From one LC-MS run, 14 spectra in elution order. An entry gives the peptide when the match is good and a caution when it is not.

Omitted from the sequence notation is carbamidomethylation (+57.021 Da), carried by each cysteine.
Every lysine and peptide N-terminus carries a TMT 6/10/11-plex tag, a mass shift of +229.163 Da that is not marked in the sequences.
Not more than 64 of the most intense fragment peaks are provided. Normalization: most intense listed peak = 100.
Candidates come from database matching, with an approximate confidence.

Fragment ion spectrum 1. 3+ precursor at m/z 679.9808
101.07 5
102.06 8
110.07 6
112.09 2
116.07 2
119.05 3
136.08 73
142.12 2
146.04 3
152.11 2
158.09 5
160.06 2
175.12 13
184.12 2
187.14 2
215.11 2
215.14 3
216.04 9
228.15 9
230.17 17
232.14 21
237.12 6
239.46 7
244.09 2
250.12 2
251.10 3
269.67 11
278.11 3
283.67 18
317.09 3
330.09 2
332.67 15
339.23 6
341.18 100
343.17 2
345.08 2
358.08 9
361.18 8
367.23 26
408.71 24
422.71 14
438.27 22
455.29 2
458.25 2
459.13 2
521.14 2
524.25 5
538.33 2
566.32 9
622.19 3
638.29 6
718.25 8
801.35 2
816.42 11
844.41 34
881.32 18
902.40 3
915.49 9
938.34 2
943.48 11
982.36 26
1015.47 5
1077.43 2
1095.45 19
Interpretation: HAQDYVLTY[+79.9663]NYEGR
Estimated confidence: very likely, 95%
Share of listed intensity explained: 85%
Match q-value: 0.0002
Measured neutral mass: 2036.921 Da
Interpreted peaks:
101.07: Imm-Q
102.06: Imm-E
110.07: Imm-H
112.09: Imm-R-NH3
136.08: Imm-Y
158.09: y1-NH3
175.12: y1
184.12: b1²⁺
187.14: internal LT-CO
215.11: y2-NH3
215.14: internal LT
216.04: Imm-Y(ph)
230.17: tag ion
232.14: y2
244.09: internal QD
250.12: internal NY-CO
278.11: internal NY
283.67: b3²⁺
317.09: internal TY[+79.9663]-CO
330.09: internal Y[+79.9663]N-CO
332.67: b4-NH3²⁺
339.23: a1
341.18: b4²⁺
343.17: y3-H2O
345.08: internal TY[+79.9663]
358.08: internal Y[+79.9663]N
361.18: y3
367.23: b1
422.71: b5²⁺
438.27: b2
459.13: internal TY[+79.9663]N
521.14: internal Y[+79.9663]NY
524.25: y4
538.33: a3
566.32: b3
622.19: internal TY[+79.9663]NY
638.29: y5
816.42: a5
844.41: b5
881.32: y6
915.49: a6
943.48: b6
982.36: y7
1095.45: y8

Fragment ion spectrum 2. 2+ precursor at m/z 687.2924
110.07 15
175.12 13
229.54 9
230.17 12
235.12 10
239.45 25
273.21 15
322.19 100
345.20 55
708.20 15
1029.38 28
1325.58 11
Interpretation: DPHY[+79.9663]DDFR
Estimated confidence: very likely, 90%
Share of listed intensity explained: 81%
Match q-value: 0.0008
Measured neutral mass: 1372.570 Da
Interpreted peaks:
110.07: Imm-H
175.12: y1
230.17: tag ion
235.12: internal PH
322.19: y2
345.20: b1
708.20: internal PHY[+79.9663]DD
1029.38: y7

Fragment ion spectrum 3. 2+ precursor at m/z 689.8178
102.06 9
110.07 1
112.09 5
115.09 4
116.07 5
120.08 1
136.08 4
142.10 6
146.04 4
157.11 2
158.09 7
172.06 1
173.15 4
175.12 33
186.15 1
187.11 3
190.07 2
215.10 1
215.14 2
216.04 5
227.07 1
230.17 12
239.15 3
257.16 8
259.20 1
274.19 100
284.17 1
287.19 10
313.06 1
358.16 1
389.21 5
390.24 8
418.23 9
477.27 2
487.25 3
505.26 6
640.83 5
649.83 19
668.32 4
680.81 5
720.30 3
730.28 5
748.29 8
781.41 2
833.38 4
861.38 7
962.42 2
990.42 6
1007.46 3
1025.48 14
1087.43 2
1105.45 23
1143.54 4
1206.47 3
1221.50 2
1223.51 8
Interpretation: GMSY[+79.9663]LEDVR
Estimated confidence: near certain, 99%
Share of listed intensity explained: 76%
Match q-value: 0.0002
Measured neutral mass: 1377.621 Da
Interpreted peaks:
102.06: Imm-E
112.09: Imm-R-NH3
136.08: Imm-Y
157.11: y1-H2O
158.09: y1-NH3
175.12: y1
187.11: internal DV-CO
215.10: internal DV
216.04: Imm-Y(ph)
230.17: tag ion
257.16: y2-NH3
259.20: a1
274.19: y2
287.19: b1
358.16: internal LED
389.21: y3
390.24: a2
418.23: b2
477.27: a3
487.25: b3-H2O
505.26: b3
640.83: parent-H3PO4²⁺
680.81: parent-H2O²⁺
720.30: a4
730.28: b4-H2O
748.29: b4
833.38: a5
861.38: b5
962.42: a6
990.42: b6
1087.43: b7-H2O
1105.45: b7

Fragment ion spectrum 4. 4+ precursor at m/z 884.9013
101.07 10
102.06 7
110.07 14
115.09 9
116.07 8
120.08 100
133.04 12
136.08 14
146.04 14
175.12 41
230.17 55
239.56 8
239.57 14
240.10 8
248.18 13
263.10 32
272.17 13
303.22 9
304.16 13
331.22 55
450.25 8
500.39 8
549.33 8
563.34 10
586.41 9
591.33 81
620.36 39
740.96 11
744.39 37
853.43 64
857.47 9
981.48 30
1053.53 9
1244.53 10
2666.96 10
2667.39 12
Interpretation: TPYFDAGASCTEQEMPRY[+79.9663]HELPTLEER
Estimated confidence: likely, 70%
Lower-ranked matches: TPYFDAGAS[+79.9663]CTEQEMPRYHELPTLEER [long shot, 10%]; TPYFDAGASCT[+79.9663]EQEMPRYHELPTLEER [long shot, 10%]
The site of the modification is ambiguous.
Measured neutral mass: 3535.576 Da
Interpreted peaks for the leading candidate:
101.07: Imm-Q
102.06: Imm-E
110.07: Imm-H
120.08: Imm-F
133.04: Imm-C(cam)
136.08: Imm-Y
175.12: y1
230.17: tag ion
263.10: internal FD
303.22: a1
304.16: y2
331.22: b1
563.34: a3
591.33: b3
744.39: y6
853.43: b5
857.47: y7
981.48: b7

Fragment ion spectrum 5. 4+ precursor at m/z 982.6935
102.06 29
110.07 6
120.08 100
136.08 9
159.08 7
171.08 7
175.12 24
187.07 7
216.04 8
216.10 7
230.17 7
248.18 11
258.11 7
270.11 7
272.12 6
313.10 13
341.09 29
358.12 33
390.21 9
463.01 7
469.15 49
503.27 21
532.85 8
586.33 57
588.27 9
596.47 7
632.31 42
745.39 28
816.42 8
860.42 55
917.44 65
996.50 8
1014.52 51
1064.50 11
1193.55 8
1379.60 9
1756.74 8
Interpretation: SGEELDGFEGEASSTSMISGASSPY[+79.9663]QPTTEPVSQR
Estimated confidence: toss-up, 40%
Lower-ranked matches: SGEELDGFEGEASSTSMISGASS[+79.9663]PYQPTTEPVSQR [long shot, 20%]; SGEELDGFEGEAS[+79.9663]STSMISGASSPYQPTTEPVSQR [long shot, 5%]; SGEELDGFEGEASSTSMISGAS[+79.9663]SPYQPTTEPVSQR [long shot, 5%]
The site of the modification is ambiguous.
Measured neutral mass: 3926.745 Da
Interpreted peaks for the leading candidate:
102.06: Imm-E
120.08: Imm-F
136.08: Imm-Y
159.08: internal AS
175.12: y1
187.07: internal GE
216.04: Imm-Y(ph)
216.10: internal SQ
230.17: tag ion
258.11: internal GEA
313.10: internal PY[+79.9663]-CO
341.09: internal PY[+79.9663]
390.21: y3
469.15: internal PY[+79.9663]Q
503.27: b3
586.33: y5
632.31: b4
745.39: b5
816.42: y7
860.42: b6
917.44: b7
996.50: y9-H2O
1014.52: y9
1064.50: b8
1193.55: b9
1379.60: b11

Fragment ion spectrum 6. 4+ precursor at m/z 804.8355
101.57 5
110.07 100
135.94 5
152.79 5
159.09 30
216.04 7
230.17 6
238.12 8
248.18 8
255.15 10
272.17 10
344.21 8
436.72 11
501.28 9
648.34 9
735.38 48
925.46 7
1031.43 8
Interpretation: GGHTEVDNCRY[+79.9663]TY[+79.9663]SEWHSFTQPR
Estimated confidence: long shot, 35%
Lower-ranked matches: GGHTEVDNCRYTY[+79.9663]S[+79.9663]EWHSFTQPR [long shot, 10%]; GGHTEVDNCRY[+79.9663]TYS[+79.9663]EWHSFTQPR [long shot, 10%]; GGHTEVDNCRYT[+79.9663]Y[+79.9663]SEWHSFTQPR [long shot, 10%]
The site of the modification is ambiguous.
Measured neutral mass: 3215.313 Da
Interpreted peaks for the leading candidate:
110.07: Imm-H
159.09: Imm-W
216.04: Imm-Y(ph)
230.17: tag ion
255.15: y2-NH3
272.17: y2
344.21: b2
436.72: y7²⁺
501.28: y4
648.34: y5
735.38: y6
925.46: b7

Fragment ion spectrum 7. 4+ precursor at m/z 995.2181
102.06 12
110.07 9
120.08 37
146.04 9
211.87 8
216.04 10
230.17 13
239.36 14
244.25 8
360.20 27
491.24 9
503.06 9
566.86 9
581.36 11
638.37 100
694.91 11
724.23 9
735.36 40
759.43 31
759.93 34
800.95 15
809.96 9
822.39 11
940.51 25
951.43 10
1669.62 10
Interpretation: EKPSFIDLETFNAGSDVGSDSEY[+79.9663]ESPFMGGAR
Estimated confidence: likely, 75%
Lower-ranked matches: EKPSFIDLETFNAGSDVGSDS[+79.9663]EYESPFMGGAR [long shot, 5%]; EKPSFIDLETFNAGSDVGS[+79.9663]DSEYESPFMGGAR [long shot, 5%]
The site of the modification is ambiguous.
Measured neutral mass: 3976.843 Da
Interpreted peaks for the leading candidate:
102.06: Imm-E
120.08: Imm-F
216.04: Imm-Y(ph)
230.17: tag ion
360.20: y4
491.24: y5
638.37: b7²⁺
694.91: b8²⁺
735.36: y7
759.43: b9²⁺
759.93: b9²⁺ isotope
800.95: b10-H2O²⁺
809.96: b10²⁺
822.39: y8
940.51: b12²⁺
951.43: y9
1669.62: y15

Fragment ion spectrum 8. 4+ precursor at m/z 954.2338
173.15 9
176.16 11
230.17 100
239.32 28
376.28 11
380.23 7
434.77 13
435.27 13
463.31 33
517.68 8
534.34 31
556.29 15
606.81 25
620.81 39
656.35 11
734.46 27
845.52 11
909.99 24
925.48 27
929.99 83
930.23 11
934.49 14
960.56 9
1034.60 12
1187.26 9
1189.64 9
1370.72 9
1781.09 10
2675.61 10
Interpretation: SKGHY[+79.9663]EVTGS[+79.9663]DDETGKLQGSGVSLASK
Estimated confidence: toss-up, 40%
Lower-ranked matches: SKGHY[+79.9663]EVT[+79.9663]GSDDETGKLQGSGVSLASK [long shot, 35%]; SKGHY[+79.9663]EVTGSDDET[+79.9663]GKLQGSGVSLASK [long shot, 10%]
The site of the modification is ambiguous.
Measured neutral mass: 3812.906 Da
Interpreted peaks for the leading candidate:
230.17: tag ion
376.28: y1
434.77: b4²⁺
435.27: b4²⁺ isotope
463.31: y2
534.34: y3
556.29: b5²⁺
620.81: b6²⁺
734.46: y5
845.52: y13²⁺
960.56: y15²⁺
1034.60: y9

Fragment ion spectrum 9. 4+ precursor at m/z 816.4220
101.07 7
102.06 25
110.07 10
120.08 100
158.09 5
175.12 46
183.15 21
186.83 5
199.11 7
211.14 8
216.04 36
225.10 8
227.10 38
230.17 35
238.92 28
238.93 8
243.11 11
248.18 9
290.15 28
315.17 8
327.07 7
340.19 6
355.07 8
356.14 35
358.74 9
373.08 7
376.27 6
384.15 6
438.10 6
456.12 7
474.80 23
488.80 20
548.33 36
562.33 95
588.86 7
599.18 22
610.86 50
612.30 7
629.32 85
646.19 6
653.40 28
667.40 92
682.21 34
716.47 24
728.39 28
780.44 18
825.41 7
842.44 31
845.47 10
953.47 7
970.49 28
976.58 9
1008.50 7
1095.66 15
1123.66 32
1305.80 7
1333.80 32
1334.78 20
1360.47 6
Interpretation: EKPYFPIPEEY[+79.9663]TFIQNVPLEDR
Estimated confidence: likely, 75%
Lower-ranked matches: EKPYFPIPEEYT[+79.9663]FIQNVPLEDR [long shot, 20%]
The site of the modification is ambiguous.
Measured neutral mass: 3261.659 Da
Interpreted peaks for the leading candidate:
101.07: Imm-Q
102.06: Imm-E
120.08: Imm-F
158.09: y1-NH3
175.12: y1
183.15: internal PI-CO
199.11: internal PE-CO
211.14: internal PI
216.04: Imm-Y(ph)
227.10: internal PE
230.17: tag ion
243.11: internal QN
290.15: y2
315.17: y5²⁺
340.19: internal IPE
355.07: internal EY[+79.9663]-H2O
356.14: internal PEE
358.74: b2²⁺
373.08: internal EY[+79.9663]
488.80: b4²⁺
562.33: b5²⁺
599.18: internal PEEY[+79.9663]
610.86: b6²⁺
612.30: y5-NH3
629.32: y5
667.40: b7²⁺
716.47: b2
728.39: y6
780.44: b9²⁺
825.41: y7-NH3
842.44: y7
953.47: y8-NH3
970.49: y8
976.58: b4
1008.50: b12-NH3²⁺
1095.66: a5
1123.66: b5
1305.80: a7
1333.80: b7

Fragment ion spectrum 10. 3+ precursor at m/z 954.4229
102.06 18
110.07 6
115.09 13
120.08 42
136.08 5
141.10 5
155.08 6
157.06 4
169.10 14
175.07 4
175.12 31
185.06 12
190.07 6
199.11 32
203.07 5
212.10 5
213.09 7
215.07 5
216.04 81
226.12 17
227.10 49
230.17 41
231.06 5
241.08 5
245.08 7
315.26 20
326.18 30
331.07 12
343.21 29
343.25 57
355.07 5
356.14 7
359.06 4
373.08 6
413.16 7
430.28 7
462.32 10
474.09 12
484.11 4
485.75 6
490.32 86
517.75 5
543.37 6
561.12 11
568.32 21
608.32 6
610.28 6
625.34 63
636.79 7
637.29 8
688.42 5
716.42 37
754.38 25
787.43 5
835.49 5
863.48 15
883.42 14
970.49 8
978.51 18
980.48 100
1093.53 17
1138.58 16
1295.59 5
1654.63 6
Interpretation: LFPEFDDSDY[+79.9663]DEVPEEGPGAPAR
Estimated confidence: near certain, 98%
Share of listed intensity explained: 88%
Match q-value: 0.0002
Measured neutral mass: 2860.247 Da
Interpreted peaks:
102.06: Imm-E
120.08: Imm-F
136.08: Imm-Y
141.10: internal AP-CO
155.08: internal GP
169.10: internal AP
175.07: internal DS-CO
175.12: y1
185.06: internal DS-H2O
199.11: internal PE-CO
203.07: internal DS
212.10: internal GPG
216.04: Imm-Y(ph)
226.12: internal PGA
227.10: internal PE
230.17: tag ion
231.06: internal DD
245.08: internal DE
315.26: a1
326.18: y3-NH3
331.07: internal DY[+79.9663]-CO
343.21: y3
343.25: b1
356.14: internal PEE
359.06: internal DY[+79.9663]
413.16: internal PEEG
462.32: a2
474.09: internal DY[+79.9663]D
490.32: b2
561.12: internal DSDY[+79.9663]
568.32: y6
608.32: y7-NH3
625.34: y7
688.42: a4
716.42: b4
754.38: y8
835.49: a5
863.48: b5
883.42: y9
978.51: b6
980.48: y10
1093.53: b7
1295.59: b9

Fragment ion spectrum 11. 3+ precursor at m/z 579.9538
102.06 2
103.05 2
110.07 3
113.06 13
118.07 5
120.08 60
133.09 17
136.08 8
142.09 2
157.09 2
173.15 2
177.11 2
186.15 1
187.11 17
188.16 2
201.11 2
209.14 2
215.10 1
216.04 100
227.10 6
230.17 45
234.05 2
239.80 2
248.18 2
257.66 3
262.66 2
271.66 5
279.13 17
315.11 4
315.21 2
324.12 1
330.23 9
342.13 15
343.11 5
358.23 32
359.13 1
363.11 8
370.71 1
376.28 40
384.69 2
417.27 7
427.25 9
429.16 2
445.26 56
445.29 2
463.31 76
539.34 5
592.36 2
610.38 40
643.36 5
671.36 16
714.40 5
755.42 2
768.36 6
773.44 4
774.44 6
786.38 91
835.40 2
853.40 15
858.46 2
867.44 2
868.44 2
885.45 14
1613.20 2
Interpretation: QSPEDVY[+79.9663]FSK
Estimated confidence: near certain, 99%
Share of listed intensity explained: 84%
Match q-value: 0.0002
Measured neutral mass: 1736.840 Da
Interpreted peaks:
102.06: Imm-E
120.08: Imm-F
136.08: Imm-Y
187.11: internal DV-CO
215.10: internal DV
216.04: Imm-Y(ph)
227.10: internal PE
230.17: tag ion
315.11: internal VY[+79.9663]-CO
324.12: internal PED-H2O
330.23: a1
342.13: internal PED
343.11: internal VY[+79.9663]
358.23: b1
376.28: y1
417.27: a2
427.25: b2-H2O
429.16: internal SPED
445.26: b2
445.29: y2-H2O
463.31: y2
592.36: y3-H2O
610.38: y3
643.36: a4
671.36: b4
768.36: b5-H2O
786.38: b5
835.40: y4-H2O
853.40: y4
867.44: b6-H2O
885.45: b6

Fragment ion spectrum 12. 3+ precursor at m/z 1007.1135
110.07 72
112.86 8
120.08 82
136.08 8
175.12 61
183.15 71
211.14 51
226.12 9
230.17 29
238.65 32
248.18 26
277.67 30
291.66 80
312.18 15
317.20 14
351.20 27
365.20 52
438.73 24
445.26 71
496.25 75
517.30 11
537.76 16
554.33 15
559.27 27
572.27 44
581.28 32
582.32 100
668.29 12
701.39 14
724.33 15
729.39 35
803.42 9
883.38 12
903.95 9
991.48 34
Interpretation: SQHFFDT[+79.9663]SVPLMDDGDDNTLYHR
Estimated confidence: likely, 70%
Lower-ranked matches: SQHFFDTSVPLMDDGDDNTLY[+79.9663]HR [long shot, 20%]; SQHFFDTS[+79.9663]VPLMDDGDDNTLYHR [long shot, 10%]
The site of the modification is ambiguous.
Measured neutral mass: 3018.319 Da
Interpreted peaks for the leading candidate:
110.07: Imm-H
120.08: Imm-F
136.08: Imm-Y
175.12: y1
183.15: internal PL-CO
211.14: internal PL
230.17: tag ion
291.66: b3²⁺
312.18: y2
317.20: b1
365.20: b4²⁺
438.73: b5²⁺
445.26: b2
496.25: b6²⁺
537.76: b7-H3PO4²⁺
554.33: a3
581.28: b8-H3PO4²⁺
582.32: b3
701.39: a4
729.39: b4
803.42: y6
991.48: b6

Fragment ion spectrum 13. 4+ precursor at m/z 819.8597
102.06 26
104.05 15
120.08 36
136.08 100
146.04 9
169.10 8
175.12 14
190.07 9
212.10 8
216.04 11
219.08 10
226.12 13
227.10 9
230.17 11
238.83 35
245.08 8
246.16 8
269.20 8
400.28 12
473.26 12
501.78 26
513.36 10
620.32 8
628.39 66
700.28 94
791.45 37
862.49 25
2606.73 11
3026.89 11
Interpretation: GLLDYATGAIGSVYDMDDDEMDPNY[+79.9663]AR
Estimated confidence: likely, 75%
Lower-ranked matches: GLLDYAT[+79.9663]GAIGSVYDMDDDEMDPNYAR [long shot, 10%]
The site of the modification is ambiguous.
Measured neutral mass: 3275.410 Da
Interpreted peaks for the leading candidate:
102.06: Imm-E
104.05: Imm-M
136.08: Imm-Y
175.12: y1
212.10: internal PN
216.04: Imm-Y(ph)
230.17: tag ion
245.08: internal DE
246.16: y2
400.28: b2
513.36: b3
628.39: b4
700.28: y5
791.45: b5
862.49: b6

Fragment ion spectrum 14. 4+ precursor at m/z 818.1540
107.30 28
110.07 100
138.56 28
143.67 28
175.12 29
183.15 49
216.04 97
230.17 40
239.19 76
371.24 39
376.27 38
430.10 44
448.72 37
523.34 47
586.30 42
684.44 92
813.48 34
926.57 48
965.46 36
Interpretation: SPGDGHNAPVEGPEGEY[+79.9663]VELLEVTLPVR
Estimated confidence: very likely, 90%
Share of listed intensity explained: 65%
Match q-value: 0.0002
Measured neutral mass: 3268.587 Da
Interpreted peaks:
110.07: Imm-H
175.12: y1
216.04: Imm-Y(ph)
230.17: tag ion
371.24: y3
430.10: internal GEY[+79.9663]
586.30: b4
684.44: y6
813.48: y7
926.57: y8
965.46: b8

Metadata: The sample derives from Homo sapiens. Tryptic digestion, phosphotyrosine immunoprecipitation followed by IMAC enrichment; label-free LC-MS/MS on a Q Exactive. Experimental condition: material: epithelial cells; health: HER2-positive breast cancer; extract: phosphotyrosine immunoprecipitation and IMAC phosphopeptide enrichment. Enzymatic digestion was performed using trypsin. Acquired on Q Exactive with HCD.